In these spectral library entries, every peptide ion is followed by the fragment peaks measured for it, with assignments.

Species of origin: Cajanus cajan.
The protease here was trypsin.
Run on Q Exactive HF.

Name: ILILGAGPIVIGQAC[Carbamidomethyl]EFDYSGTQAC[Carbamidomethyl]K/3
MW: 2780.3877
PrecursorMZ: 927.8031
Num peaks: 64
133.043 12 imm C(cam)
136.076 25 imm Y
147.113 11 y1
159.092 40
175.119 14
183.149 25
186.087 25 internal GAG
199.181 54 a2
227.175 100 b2
232.075 12
290.080 12
299.171 10 internal IGQ
302.551 26
307.143 54 y2
310.213 13 internal PIV
317.127 10
340.259 40 b3
355.234 13 internal ILGA
360.155 11
378.180 45 y3
396.225 10
397.281 12 internal LILG
428.263 46
467.297 10
468.243 14
468.319 24
480.318 10 internal PIVIG
495.293 11
506.238 13 y4
525.340 15
593.402 11
608.379 14 internal PIVIGQ
651.326 50
664.308 52 y6
685.399 88
727.314 24
751.342 61 y7
764.411 31
779.096 12
834.548 15
848.558 14 b9
863.477 14
912.531 68
914.405 64 y8
947.634 33 b10
1010.555 28
1025.607 11
1029.427 35 y9
1059.077 12
1059.566 12
1059.922 26
1060.065 23
1060.589 26
1133.563 29
1134.566 41
1147.635 33
1148.304 27
1152.980 25
1176.495 40 y10
1278.518 49
1465.583 12 y12
1466.569 15
1536.589 11 y13
1721.681 12 y15
P(correct): 99%

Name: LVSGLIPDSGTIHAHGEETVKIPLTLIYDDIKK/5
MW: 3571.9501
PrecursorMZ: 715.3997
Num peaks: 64
136.076 4 imm Y
147.113 8 y1
183.149 12 internal IP-CO
185.093 4 internal PD-CO
185.165 95 a2
211.144 6 internal IP
213.087 12 internal PD
213.124 10
213.160 30 b2
258.145 86 internal SGL
275.208 13 y2
294.182 4 internal PLT-H2O
312.192 11 internal PLT
343.233 17
357.213 8 b4
371.229 20 internal SGLI
388.291 7 y3
394.125 6 internal YDD
407.266 7
425.275 11 internal IPLT
442.302 11 a5
470.298 7 b5
503.319 9 y4
538.360 7 internal PLTLI
551.751 9
618.348 8 y5
657.789 18
659.885 16 y11++
666.792 11
700.039 4
707.321 8
708.330 11
730.877 4
748.400 12
748.654 16
779.375 11
780.375 26
781.409 35 y6
827.912 28
836.918 37
894.491 26 y7
916.426 4
927.175 10
931.477 7
965.513 8
992.521 7
997.536 12 y27+++
997.866 27 y27+++ M+1
1007.580 11 y8
1049.055 8
1049.554 12
1106.599 6
1108.627 19 y9
1190.667 8
1221.708 7 y10
1231.532 8
1300.747 6 y11-H2O
1302.638 6
1314.570 7
1318.761 100 y11
1431.648 12
1431.846 13 y12
1559.747 4
1654.814 4
P(correct): 99%

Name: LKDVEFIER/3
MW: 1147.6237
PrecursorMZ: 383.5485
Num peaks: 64
130.087 8
136.076 39
147.113 15
154.061 6
157.133 16
158.093 12 y1-NH3
175.119 98 y1
183.149 38
185.129 6
187.108 19
195.113 11
211.144 26
214.647 7
215.102 10
215.139 9
226.119 19
227.103 10
231.113 8
233.165 14
242.186 11 b2
243.134 7
244.129 11
247.145 5
252.098 5
254.114 7
255.145 20
256.658 9
261.160 6
262.140 26
269.124 15
272.124 11
272.172 26
286.152 10 y2-H2O
287.135 18 y2-NH3
291.192 47
304.161 88 y2
310.212 5
315.203 10
333.192 8
343.197 7 internal KDV
344.145 8 internal DVE
349.188 5
357.213 16 b3
371.194 16
371.240 57
377.167 9
417.246 100 y3
428.288 5 a4
456.282 6 b4
459.260 5
468.248 13
472.240 8 internal KDVE
484.324 84
496.256 17
500.236 7
540.232 12
564.314 69 y4
581.378 58
585.321 8 b5
615.313 6
652.415 5
675.347 12 y5-H2O
693.358 6 y5
907.451 7 y7
P(correct): 99%

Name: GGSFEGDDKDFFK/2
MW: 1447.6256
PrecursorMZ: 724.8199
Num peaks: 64
130.086 30 y1-NH3
136.076 37
141.066 6
147.113 45 y1
155.081 15
175.119 7
183.076 17
184.072 15 b3-H2O
187.144 8
199.107 6
201.087 6
202.082 21 b3
207.113 43 internal SF-CO
212.103 6
215.139 8
217.098 10 internal SF-H2O
222.187 7
222.200 62
235.107 19 internal SF
244.129 13 internal DK
249.123 20 internal FE-CO
263.102 6 internal DF
268.092 6
277.118 16 internal FE
294.181 28 y2
303.145 35
313.113 7
321.155 23
331.141 8 b4-H2O
341.144 12
358.208 6
360.190 6
406.172 13
424.182 12
441.249 28 y3
513.195 7
531.203 20
538.265 7 y4-H2O
541.743 13 y9-H2O++
556.277 35 y4
576.298 21
624.284 13 y10++
642.238 17
660.250 14
675.366 16
678.271 29
684.371 31 y5
789.304 15
799.398 23 y6
807.317 19
808.382 20
825.341 15
875.482 20
914.423 11 y7
953.430 8 y8-H2O
954.378 7
971.446 100 y8
1008.391 8 b10
1072.494 13
1082.475 29 y9-H2O
1100.485 41 y9
1155.467 6 b11
1229.592 13
1247.551 7 y10
P(correct): 99%